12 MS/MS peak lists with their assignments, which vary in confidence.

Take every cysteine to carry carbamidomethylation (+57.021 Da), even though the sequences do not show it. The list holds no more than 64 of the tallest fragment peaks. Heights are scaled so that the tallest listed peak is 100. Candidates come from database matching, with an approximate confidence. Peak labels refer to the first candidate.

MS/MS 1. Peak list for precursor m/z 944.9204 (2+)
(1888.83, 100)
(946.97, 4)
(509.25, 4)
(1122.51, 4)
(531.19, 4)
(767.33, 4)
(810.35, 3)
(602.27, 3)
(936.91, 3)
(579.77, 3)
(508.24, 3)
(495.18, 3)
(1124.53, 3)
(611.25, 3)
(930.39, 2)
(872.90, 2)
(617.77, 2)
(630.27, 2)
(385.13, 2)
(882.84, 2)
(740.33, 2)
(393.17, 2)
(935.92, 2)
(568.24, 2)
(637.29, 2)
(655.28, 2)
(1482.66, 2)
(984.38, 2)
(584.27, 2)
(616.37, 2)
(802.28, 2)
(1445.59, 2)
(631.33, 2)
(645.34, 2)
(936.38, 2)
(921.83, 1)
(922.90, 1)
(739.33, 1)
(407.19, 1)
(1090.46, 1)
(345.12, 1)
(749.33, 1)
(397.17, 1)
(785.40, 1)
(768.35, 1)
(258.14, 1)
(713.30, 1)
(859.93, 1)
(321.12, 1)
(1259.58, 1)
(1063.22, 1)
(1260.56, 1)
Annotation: 385.13 (b4-NH3), 407.19 (y3), 508.24 (y4), 630.27 (b6), 749.33 (b7-H2O), 767.33 (b7), 810.35 (y7), 872.90 (y15²⁺), 935.92 (p-H2O²⁺), 1122.51 (y10), 1259.58 (y11), 1482.66 (b14), 1888.83 (p)
Peptide: GSQEEVHPNTSSQTMEK
How sure: strong, 90%
Intensity explained: 63%
From protein: Phospholipid-transporting ATPase IK (Atp8b3, Q6UQ17)
Residues: 1239-1255
Measured neutral mass: 1887.826 Da

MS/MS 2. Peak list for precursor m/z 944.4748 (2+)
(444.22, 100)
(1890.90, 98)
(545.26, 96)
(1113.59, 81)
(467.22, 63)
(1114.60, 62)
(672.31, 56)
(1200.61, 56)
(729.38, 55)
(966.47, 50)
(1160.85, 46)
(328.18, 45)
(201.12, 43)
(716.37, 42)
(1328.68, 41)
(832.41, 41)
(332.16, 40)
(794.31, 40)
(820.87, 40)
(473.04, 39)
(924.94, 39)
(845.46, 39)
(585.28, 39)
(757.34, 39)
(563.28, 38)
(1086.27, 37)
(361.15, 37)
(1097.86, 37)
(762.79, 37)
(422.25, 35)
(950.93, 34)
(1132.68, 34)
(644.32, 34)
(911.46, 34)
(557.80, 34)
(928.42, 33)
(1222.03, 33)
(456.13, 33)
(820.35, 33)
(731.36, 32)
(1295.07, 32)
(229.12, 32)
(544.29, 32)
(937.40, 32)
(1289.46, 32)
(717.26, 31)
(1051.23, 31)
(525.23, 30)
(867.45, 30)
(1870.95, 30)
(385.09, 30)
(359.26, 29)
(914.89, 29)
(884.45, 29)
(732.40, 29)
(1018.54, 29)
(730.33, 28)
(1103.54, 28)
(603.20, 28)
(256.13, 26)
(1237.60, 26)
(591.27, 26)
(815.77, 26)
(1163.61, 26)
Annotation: 201.12 (a2), 229.12 (b2), 328.18 (b3), 332.16 (int. VMT), 444.22 (y4), 545.26 (y5), 731.36 (y7), 757.34 (b7-H2O), 1113.59 (y11), 1200.61 (y12), 1328.68 (y13)
Peptide: DIVMTQSPATLSVTPGDR
How sure: strong, 85%
Intensity explained: 24%
Measured neutral mass: 1886.935 Da

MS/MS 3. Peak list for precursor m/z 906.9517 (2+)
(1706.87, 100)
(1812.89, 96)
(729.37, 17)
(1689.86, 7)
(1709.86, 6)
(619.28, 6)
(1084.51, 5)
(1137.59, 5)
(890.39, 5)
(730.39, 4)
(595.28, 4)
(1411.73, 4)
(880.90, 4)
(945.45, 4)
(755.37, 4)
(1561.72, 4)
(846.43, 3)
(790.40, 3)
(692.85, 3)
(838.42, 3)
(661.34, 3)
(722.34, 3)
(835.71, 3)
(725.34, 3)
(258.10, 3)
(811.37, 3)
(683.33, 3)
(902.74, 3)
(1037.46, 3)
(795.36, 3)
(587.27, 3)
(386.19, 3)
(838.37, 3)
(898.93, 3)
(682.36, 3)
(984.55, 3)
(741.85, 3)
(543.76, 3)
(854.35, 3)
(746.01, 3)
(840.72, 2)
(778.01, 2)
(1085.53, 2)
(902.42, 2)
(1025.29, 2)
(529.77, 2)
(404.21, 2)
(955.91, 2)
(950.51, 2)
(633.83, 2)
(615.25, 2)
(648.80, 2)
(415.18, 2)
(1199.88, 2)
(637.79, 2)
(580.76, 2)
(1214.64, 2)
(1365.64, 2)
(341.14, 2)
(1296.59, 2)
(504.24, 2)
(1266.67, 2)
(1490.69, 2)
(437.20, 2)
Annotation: 386.19 (y3-H2O), 404.21 (y3), 529.77 (y9²⁺), 648.80 (b12²⁺), 729.37 (y6), 755.37 (b7), 945.45 (y8), 1084.51 (b10), 1296.59 (b12), 1411.73 (y12)
Peptide: TGDKPQQITDPDIQEK
How sure: strong, 90%
Intensity explained: 12%
From protein: Sterile alpha motif domain-containing protein 15 (Samd15, F6XZJ7)
Residues: 335-350
Measured neutral mass: 1811.889 Da

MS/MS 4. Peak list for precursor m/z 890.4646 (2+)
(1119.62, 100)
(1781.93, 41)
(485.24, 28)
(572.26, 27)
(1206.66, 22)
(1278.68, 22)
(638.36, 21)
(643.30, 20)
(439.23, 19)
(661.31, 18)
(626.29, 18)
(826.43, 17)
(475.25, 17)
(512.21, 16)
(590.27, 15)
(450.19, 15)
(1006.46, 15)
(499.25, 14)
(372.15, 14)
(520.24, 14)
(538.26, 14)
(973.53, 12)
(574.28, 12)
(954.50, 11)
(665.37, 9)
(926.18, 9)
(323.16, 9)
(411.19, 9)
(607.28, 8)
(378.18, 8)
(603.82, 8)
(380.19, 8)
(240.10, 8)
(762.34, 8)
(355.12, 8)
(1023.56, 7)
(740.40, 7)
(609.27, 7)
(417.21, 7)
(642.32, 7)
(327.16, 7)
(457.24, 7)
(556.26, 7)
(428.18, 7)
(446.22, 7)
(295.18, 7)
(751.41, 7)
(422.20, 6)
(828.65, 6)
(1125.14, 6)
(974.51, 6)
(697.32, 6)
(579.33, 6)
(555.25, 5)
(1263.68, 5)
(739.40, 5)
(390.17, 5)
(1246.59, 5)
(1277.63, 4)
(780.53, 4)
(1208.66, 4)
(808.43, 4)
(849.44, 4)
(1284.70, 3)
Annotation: 372.15 (b5-H2O), 485.24 (b6-H2O), 556.26 (b7-H2O), 574.28 (b7), 603.82 (y12²⁺), 638.36 (y6), 643.30 (b8-H2O), 661.31 (b8), 739.40 (y7), 808.43 (y8-H2O), 826.43 (y8), 954.50 (b11), 1119.62 (y11), 1206.66 (y12)
Peptide: GSASSIASPPVSTPVTGHK
How sure: strong, 90%
Intensity explained: 37%
From protein: Lipoma-preferred partner homolog (Lpp, Q8BFW7)
Residues: 145-163
Measured neutral mass: 1778.915 Da

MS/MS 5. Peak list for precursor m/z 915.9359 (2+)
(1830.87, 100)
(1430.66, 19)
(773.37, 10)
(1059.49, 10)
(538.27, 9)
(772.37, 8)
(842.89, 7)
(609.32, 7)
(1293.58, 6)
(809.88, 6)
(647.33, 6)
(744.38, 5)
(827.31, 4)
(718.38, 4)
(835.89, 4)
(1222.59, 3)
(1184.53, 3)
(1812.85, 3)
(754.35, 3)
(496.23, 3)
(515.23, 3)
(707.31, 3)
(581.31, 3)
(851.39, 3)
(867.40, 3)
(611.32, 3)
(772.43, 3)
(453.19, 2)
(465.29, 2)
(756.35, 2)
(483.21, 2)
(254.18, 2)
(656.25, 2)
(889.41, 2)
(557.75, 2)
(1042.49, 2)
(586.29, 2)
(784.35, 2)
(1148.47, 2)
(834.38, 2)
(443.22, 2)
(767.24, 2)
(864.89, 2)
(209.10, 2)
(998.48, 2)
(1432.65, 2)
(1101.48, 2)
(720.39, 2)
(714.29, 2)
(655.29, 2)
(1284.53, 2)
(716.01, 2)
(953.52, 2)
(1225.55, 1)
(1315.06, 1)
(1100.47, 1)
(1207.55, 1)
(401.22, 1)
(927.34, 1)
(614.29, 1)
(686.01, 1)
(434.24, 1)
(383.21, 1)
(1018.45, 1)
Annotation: 383.21 (b3-H2O), 401.22 (b3), 496.23 (int. TWHA), 538.27 (b4), 581.31 (a5), 609.32 (b5), 647.33 (y5), 656.25 (int. PEDAEN), 707.31 (y12-NH3²⁺), 718.38 (y6), 744.38 (a6), 754.35 (b6-H2O), 772.37 (b6), 834.38 (b14-NH3²⁺), 842.89 (b14²⁺), 998.48 (b8), 1059.49 (y9), 1184.53 (b10), 1293.58 (y11), 1430.66 (y12), 1830.87 (p)
Peptide: LTWHAYPEDAENKEK
How sure: very strong, 99%
Intensity explained: 66%
From protein: Chromobox protein homolog 5 (Cbx5, Q61686)
Residues: 172-186
Measured neutral mass: 1829.857 Da

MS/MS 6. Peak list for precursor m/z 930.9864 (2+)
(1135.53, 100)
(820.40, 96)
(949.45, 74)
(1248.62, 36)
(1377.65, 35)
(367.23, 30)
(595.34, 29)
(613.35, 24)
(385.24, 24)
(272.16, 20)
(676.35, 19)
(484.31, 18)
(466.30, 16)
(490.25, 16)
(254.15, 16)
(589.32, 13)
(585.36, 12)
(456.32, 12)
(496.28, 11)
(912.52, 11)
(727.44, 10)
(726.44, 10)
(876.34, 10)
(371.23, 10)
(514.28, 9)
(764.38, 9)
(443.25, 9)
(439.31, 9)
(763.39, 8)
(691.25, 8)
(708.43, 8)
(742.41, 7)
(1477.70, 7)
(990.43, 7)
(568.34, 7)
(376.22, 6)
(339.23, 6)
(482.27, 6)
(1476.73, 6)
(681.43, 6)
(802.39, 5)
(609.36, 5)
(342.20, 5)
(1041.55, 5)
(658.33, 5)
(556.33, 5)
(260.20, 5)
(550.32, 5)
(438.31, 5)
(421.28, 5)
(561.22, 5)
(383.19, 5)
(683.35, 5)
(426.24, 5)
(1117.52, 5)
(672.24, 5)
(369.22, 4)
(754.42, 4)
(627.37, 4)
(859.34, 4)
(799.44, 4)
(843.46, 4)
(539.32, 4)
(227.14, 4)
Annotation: 254.15 (b3-H2O), 260.20 (y2), 272.16 (b3), 342.20 (int. LVE), 367.23 (b4-H2O), 385.24 (b4), 443.25 (int. TLVE), 456.32 (a5), 466.30 (b5-H2O), 484.31 (b5), 490.25 (y4), 585.36 (a6), 589.32 (y5), 595.34 (b6-H2O), 613.35 (b6), 676.35 (y6), 708.43 (b7-H2O), 726.44 (b7), 763.39 (y7), 802.39 (y8-H2O), 820.40 (y8), 912.52 (b8), 949.45 (y9), 1041.55 (b9), 1117.52 (y10-H2O), 1135.53 (y10), 1248.62 (y11), 1377.65 (y12), 1476.73 (y13)
Peptide: GLTLVELWEGSSVDDIK
How sure: very strong, 99%
Intensity explained: 75%
Measured neutral mass: 1859.958 Da

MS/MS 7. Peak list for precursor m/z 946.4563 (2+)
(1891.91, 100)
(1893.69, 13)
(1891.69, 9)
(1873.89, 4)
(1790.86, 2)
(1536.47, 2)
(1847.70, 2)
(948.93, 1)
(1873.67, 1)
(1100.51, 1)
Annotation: 1100.51 (b11), 1891.91 (p)
Peptide: KGAAEDGDKLDIGNTEMK
How sure: weak, 60%
Measured neutral mass: 1890.898 Da

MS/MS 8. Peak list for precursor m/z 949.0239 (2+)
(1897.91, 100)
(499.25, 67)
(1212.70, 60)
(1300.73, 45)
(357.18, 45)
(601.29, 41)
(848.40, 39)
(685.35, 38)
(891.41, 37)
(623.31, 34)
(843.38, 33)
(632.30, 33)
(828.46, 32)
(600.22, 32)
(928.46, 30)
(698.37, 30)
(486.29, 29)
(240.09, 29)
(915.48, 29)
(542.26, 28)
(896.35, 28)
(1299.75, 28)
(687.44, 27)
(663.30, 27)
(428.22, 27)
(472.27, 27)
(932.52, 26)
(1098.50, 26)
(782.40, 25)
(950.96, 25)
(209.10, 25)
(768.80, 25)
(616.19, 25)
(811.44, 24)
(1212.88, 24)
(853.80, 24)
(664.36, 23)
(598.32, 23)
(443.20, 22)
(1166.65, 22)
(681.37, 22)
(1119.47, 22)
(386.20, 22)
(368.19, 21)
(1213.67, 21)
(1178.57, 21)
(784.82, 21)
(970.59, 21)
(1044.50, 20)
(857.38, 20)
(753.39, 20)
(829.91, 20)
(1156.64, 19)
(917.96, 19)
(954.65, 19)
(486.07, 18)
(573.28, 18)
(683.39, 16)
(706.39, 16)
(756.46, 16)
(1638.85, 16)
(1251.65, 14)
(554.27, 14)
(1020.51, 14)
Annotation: 472.27 (y4-NH3), 499.25 (b4), 598.32 (b5), 685.35 (b6), 782.40 (b7), 828.46 (y15²⁺), 1212.70 (y11), 1299.75 (y12), 1638.85 (y15-NH3)
Peptide: LQQEVSPALNSLQQTLK
How sure: strong, 90%
Intensity explained: 18%
From protein: Laminin subunit alpha-3 (Lama3, Q3UU65)
Residues: 628-644
Measured neutral mass: 1896.033 Da

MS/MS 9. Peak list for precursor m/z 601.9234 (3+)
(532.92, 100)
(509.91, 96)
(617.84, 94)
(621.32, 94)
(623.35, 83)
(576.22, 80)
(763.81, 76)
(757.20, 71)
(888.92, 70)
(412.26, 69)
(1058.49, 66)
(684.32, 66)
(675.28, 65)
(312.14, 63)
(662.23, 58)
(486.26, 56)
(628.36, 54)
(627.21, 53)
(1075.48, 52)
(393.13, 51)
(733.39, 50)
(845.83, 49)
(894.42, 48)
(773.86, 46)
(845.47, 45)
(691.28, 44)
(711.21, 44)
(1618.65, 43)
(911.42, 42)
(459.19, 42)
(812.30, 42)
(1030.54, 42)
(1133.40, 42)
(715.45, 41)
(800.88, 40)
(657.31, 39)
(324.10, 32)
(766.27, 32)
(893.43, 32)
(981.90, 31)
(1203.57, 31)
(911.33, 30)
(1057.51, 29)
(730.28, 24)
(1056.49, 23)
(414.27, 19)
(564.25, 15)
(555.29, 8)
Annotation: 412.26 (y3), 730.28 (b6-H2O), 733.39 (y6), 893.43 (y7), 911.33 (b7), 1056.49 (y8), 1203.57 (y9)
Peptide: GGYCYFYCFSSHKK
How sure: strong, 90%
Intensity explained: 11%
From protein: Beta-defensin 9 (Defb9, Q8R2I6)
Residues: 38-51
Measured neutral mass: 1802.748 Da

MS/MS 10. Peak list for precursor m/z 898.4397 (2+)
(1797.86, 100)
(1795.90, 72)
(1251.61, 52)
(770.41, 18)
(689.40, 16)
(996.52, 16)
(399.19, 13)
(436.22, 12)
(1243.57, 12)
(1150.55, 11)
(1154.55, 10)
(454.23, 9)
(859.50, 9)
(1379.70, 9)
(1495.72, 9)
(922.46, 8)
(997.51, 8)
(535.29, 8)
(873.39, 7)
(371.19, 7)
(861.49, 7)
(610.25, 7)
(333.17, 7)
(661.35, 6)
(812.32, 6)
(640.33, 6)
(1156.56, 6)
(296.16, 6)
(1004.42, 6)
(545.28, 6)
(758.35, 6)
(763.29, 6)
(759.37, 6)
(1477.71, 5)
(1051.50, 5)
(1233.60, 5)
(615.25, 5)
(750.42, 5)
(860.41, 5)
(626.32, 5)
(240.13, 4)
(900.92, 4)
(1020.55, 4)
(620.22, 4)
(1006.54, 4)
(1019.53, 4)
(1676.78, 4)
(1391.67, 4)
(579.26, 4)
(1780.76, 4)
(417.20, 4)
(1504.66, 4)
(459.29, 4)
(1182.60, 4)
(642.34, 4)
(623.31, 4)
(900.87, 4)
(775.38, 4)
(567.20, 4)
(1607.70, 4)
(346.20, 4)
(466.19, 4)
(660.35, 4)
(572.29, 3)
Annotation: 296.16 (b3), 436.22 (b5-H2O), 454.23 (b5), 535.29 (b6-H2O), 640.33 (b7), 770.41 (y7), 996.52 (y9), 1243.57 (y11)
Peptide: (pyro)-QLAASVSCPEPEGQIAR
How sure: strong, 90%
Intensity explained: 14%
From protein: Nesprin-2 (Syne2, Q6ZWQ0)
Residues: 4890-4906
Measured neutral mass: 1794.865 Da

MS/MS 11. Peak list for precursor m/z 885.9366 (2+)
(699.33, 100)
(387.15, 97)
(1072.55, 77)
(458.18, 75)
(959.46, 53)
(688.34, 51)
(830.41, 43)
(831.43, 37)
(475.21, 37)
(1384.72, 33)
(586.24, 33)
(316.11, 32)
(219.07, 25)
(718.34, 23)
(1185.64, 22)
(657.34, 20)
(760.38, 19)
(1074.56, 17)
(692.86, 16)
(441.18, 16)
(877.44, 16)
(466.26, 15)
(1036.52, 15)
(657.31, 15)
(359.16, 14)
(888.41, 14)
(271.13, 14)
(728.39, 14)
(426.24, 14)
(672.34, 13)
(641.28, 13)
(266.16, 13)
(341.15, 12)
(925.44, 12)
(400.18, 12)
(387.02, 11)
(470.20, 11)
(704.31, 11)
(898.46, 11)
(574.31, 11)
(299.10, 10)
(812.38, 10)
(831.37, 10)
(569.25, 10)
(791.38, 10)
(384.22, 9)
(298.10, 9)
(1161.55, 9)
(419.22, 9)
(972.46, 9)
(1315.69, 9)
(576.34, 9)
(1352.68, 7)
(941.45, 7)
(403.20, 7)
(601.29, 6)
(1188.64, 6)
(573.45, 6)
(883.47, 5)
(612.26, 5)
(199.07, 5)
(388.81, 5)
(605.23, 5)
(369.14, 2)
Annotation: 298.10 (b3-H2O), 316.11 (b3), 369.14 (b4-H2O), 387.15 (b4), 426.24 (y4), 458.18 (b5), 586.24 (b6), 657.34 (y12²⁺), 688.34 (y6), 692.86 (y13²⁺), 699.33 (b7), 728.39 (y14²⁺), 830.41 (y8), 877.44 (p-NH3²⁺), 941.45 (b9), 959.46 (y9), 1072.55 (y10), 1185.64 (y11), 1384.72 (y13)
Peptide: (ac)-GSEAAQLLEAADFAAHK
How sure: very strong, 99%
Intensity explained: 56%
From protein: Guanosine-3',5'-bis(diphosphate) 3'-pyrophosphohydrolase MESH1 (Hddc3, Q9D114)
Residues: 2-18
Measured neutral mass: 1769.859 Da

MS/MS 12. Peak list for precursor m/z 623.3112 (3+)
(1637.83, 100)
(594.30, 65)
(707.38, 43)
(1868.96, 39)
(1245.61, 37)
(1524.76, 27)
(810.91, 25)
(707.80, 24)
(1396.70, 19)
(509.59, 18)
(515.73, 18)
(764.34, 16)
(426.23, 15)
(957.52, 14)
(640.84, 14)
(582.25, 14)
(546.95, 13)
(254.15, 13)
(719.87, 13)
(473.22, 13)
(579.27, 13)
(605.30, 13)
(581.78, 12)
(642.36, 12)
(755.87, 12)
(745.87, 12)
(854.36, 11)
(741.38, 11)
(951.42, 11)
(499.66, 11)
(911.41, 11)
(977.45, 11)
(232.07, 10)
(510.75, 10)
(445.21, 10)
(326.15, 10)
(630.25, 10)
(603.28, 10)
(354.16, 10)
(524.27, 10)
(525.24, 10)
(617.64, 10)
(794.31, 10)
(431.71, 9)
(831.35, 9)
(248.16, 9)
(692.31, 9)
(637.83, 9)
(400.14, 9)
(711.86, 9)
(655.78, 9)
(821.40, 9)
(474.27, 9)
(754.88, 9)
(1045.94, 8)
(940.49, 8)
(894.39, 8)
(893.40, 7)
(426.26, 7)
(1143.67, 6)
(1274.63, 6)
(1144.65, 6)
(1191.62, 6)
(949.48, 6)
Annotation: 354.16 (b6-H2O²⁺), 473.22 (b4), 515.73 (b9-H2O²⁺), 594.30 (y5), 617.64 (p-NH3³⁺), 637.83 (b11²⁺), 640.84 (y11²⁺), 707.38 (y6), 745.87 (b13-H2O²⁺), 754.88 (b13²⁺), 794.31 (b7-H2O), 810.91 (y14-NH3²⁺), 893.40 (b8-H2O), 911.41 (b8), 940.49 (y8-NH3), 957.52 (y8), 1274.63 (b11), 1524.76 (y13), 1637.83 (y14)
Peptide: TELEDHSVHLLFSANR
How sure: very strong, 99%
Intensity explained: 43%
From protein: Thymidylate kinase (Dtymk, P97930)
Residues: 61-76
Measured neutral mass: 1866.912 Da

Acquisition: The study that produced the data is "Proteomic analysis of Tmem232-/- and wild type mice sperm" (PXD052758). The sample material stems from Mus musculus. Peptides were produced with trypsin as the protease. Acquisition was done on timsTOF Pro. The software merged each recognised isotope cluster into one peak at charge 1.